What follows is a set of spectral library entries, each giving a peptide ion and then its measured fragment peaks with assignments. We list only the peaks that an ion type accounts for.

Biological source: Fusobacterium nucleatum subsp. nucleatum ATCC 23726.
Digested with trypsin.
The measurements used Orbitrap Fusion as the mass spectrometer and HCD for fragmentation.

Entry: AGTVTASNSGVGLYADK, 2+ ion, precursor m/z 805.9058
136.076 ... 21 imm(Y)
147.113 ... 40 y1
173.092 ... 13 internal TA
173.129 ... 23 internal TV-CO
183.113 ... 21 internal TV-H2O
201.124 ... 30 internal TV
212.103 ... 85 b3-H2O
230.114 ... 71 b3
240.134 ... 18 internal GTV-H2O
244.130 ... 13 y2-H2O
258.145 ... 20 internal GTV
262.140 ... 37 y2
311.172 ... 34 b4-H2O
333.177 ... 51 y3
350.135 ... 14 internal YAD
412.220 ... 18 b5-H2O
463.221 ... 16 internal LYAD
483.257 ... 14 b6-H2O
496.241 ... 81 y4
609.326 ... 19 y5
666.347 ... 100 y6
765.415 ... 17 y7
822.436 ... 35 y8
909.469 ... 42 y9
1023.511 ... 32 y10
1093.524 ... 13 y11-NH3
1110.543 ... 77 y11
1181.580 ... 56 y12
1265.611 ... 13 y13-NH3
1282.628 ... 76 y13
Match confidence: confident